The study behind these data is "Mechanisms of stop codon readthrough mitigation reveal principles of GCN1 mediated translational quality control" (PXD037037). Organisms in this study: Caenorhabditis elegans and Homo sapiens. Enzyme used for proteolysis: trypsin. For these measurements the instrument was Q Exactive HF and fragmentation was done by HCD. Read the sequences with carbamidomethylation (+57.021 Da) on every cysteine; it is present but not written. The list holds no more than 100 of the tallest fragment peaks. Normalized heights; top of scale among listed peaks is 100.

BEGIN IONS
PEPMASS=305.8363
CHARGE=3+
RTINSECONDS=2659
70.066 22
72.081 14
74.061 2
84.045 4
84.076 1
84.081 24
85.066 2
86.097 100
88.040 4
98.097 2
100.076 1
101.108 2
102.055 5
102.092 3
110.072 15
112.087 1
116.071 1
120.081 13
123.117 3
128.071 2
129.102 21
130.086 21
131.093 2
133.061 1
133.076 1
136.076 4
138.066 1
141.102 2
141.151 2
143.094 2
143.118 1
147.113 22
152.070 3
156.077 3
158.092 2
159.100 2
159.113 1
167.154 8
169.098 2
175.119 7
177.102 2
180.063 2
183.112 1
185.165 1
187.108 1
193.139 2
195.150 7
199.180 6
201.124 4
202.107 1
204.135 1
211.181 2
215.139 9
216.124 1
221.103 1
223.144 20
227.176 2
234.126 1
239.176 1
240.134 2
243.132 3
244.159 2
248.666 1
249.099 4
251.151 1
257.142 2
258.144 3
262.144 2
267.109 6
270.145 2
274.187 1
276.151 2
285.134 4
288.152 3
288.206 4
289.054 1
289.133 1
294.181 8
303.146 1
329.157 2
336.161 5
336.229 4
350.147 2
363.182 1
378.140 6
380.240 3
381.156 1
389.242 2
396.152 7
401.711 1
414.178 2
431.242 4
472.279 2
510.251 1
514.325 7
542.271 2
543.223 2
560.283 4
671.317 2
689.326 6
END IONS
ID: LLEEHFK - 99%
Modified residues: none | Cleavages seen: 6 of 6 | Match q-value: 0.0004 | Protein match: Armadillo-type protein (CELE_Y38E10A.22, H2KMK6) | Position in protein: 303-309 | Species: Caenorhabditis elegans | Neutral mass: 914.487 Da | Stretches of unproven order: none
Explained peaks:
86.10,imm. L/I
84.08,imm. K-NH3
147.11,y1+
129.10,y1-H2O+
130.09,y1-NH3+
110.07,imm. H
120.08,imm. F
215.14,int. LE-CO
294.18,y2+
396.15,int. EEH
199.18,a2+
689.33,y5+
378.14,int. EEH-H2O
267.11,int. EH
102.06,imm. E
336.16,y5-H2O++
84.05,imm. E-H2O
285.13,int. HF
560.28,y4+
431.24,y3+
249.10,int. EH-H2O
243.13,int. LE
414.18,int. EHF
257.14,int. HF-CO
671.32,y5-H2O+
542.27,y4-H2O+
227.18,b2+
543.22,int. EEHF
74.06,y1++
101.11,imm. K
216.12,y3++
401.71,y6++